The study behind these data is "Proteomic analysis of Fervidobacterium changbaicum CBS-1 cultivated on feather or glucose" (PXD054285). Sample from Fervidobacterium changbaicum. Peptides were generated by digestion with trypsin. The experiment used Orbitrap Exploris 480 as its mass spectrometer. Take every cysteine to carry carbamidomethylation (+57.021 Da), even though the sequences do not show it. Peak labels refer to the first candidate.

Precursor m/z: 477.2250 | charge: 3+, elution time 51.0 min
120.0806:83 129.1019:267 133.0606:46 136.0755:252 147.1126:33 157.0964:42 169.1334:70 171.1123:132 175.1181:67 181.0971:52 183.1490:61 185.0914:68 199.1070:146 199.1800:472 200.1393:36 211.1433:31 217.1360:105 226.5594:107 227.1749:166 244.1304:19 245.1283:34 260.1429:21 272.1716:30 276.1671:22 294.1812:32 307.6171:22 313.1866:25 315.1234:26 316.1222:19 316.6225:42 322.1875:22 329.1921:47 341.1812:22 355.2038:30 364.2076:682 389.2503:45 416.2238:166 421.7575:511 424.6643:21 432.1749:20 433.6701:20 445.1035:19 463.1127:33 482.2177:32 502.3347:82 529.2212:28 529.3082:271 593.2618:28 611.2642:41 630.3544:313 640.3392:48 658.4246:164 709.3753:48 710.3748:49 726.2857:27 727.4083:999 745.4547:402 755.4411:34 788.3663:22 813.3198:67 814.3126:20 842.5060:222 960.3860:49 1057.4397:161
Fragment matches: {"1057.4397": "y(8)", "217.1360": "a(2)", "120.0806": "Imm-F", "813.3198": "y(6)", "175.1181": "y(1)", "960.3860": "y(7)", "611.2642": "y(4)", "245.1283": "b(2)", "482.2177": "y(3)", "593.2618": "y(9)^2", "529.2212": "y(8)^2", "726.2857": "y(5)", "322.1875": "y(2)"}
Matches:
- IMKPFSDECFR - 90%
Mass error: +0.1 ppm
Explained intensity: 10%
Bond coverage: 9 of 10
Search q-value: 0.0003
Species: Fervidobacterium changbaicum